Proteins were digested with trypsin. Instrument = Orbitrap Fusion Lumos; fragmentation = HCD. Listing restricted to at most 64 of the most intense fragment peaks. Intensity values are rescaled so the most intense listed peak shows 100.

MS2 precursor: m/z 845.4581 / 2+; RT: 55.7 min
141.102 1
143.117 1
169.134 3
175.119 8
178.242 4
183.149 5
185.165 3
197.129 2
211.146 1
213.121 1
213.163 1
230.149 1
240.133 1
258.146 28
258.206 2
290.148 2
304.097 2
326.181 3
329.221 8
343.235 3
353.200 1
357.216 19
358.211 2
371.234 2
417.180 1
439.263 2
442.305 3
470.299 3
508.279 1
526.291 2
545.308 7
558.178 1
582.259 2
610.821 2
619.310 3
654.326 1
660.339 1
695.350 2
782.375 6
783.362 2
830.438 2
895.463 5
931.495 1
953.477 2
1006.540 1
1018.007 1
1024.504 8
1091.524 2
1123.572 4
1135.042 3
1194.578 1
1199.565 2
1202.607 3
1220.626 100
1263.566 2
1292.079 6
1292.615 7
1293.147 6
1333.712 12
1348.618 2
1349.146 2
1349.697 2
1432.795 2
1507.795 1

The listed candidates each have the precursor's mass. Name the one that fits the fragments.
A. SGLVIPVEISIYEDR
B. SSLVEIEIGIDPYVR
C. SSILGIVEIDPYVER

Choose A, SGLVIPVEISIYEDR.

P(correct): 99%
Annotation:
y1: 175.119
y2: 290.148
y4: 582.259
y5: 695.350
y6: 782.375
y7: 895.463
y8: 1024.504
y9: 1123.572
y10: 1220.626
y10(2+): 610.821
y11: 1333.712
y12: 1432.795
b3: 258.146
b4: 357.216
b5: 470.299
y10-H2O: 1202.607
b3-H2O: 240.133
a3: 230.149
a4: 329.221
a5: 442.305
int. PV-CO: 169.134
int. IP-CO: 183.149
int. LV-CO: 185.165
int. PV: 197.129
int. IP: 211.146
int. LV: 213.163
int. IPVE: 439.263
int. PVEIS: 526.291